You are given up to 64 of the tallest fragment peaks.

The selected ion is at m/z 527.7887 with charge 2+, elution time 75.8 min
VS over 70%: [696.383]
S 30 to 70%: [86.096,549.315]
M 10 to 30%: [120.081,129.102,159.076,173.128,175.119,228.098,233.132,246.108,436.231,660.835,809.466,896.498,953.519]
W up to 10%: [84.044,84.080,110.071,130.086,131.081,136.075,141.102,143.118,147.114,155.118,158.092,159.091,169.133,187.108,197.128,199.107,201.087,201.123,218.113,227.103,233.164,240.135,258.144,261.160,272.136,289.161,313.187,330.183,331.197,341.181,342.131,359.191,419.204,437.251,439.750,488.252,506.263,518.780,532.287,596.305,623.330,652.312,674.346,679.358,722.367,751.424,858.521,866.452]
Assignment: TGSLFLFNR (prob. 0.99)
Modifications: none
Intensity explained: 75%
Bond coverage: 8 of 8
Organism: Toxoplasma gondii
Measured neutral mass: 1053.563 Da
Order not fixed by the main ion series: none
Assigned peaks: [(696.383, "y(5)"), (549.315, "y(4)"), (86.096, "immonium L/I"), (436.231, "y(3)"), (809.466, "y(6)"), (896.498, "y(7)"), (120.081, "immonium F"), (246.108, "b(3)"), (159.076, "b(2)"), (228.098, "b(3)-H2O"), (175.119, "y(1)"), (953.519, "y(8)"), (173.128, "internal-SL-CO"), (131.081, "a(2)"), (341.181, "b(4)-H2O"), (289.161, "y(2)"), (532.287, "y(4)-NH3"), (233.164, "internal-LF-CO"), (261.160, "internal-LF"), (201.123, "internal-SL"), (419.204, "y(3)-NH3"), (272.136, "y(2)-NH3"), (331.197, "a(4)"), (679.358, "y(5)-NH3"), (218.113, "a(3)"), (488.252, "b(5)-H2O"), (506.263, "b(5)"), (359.191, "b(4)"), (240.135, "internal-GSL-H2O"), (258.144, "internal-GSL"), (439.750, "y(7)-H2O++"), (158.092, "y(1)-NH3"), (518.780, "p-H2O++")]

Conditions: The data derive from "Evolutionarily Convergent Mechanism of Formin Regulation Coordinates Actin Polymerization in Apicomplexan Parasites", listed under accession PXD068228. Material from Toxoplasma gondii ME49 was analysed. The proteins had been digested by trypsin. The measurements were made on Orbitrap Eclipse.